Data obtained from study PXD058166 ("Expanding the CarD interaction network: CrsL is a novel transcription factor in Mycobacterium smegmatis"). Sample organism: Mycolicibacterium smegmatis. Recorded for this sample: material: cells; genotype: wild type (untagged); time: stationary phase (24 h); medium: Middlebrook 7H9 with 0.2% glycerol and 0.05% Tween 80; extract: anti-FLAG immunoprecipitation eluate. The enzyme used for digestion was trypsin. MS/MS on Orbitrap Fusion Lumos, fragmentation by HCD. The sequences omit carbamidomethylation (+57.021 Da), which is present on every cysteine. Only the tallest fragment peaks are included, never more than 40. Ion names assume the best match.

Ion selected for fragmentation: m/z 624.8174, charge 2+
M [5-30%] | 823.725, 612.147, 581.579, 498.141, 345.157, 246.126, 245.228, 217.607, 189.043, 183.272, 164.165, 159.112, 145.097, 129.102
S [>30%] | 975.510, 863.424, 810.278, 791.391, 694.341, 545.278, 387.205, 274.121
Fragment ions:
y1-H2O: 129.102
a2: 246.126
b2: 274.121
internal CLA: 345.157
b3: 387.205
y6: 694.341
y7: 791.391
y9: 975.510
Proposed sequence: LCLAPN(deam)GDLFK
Confidence: 75%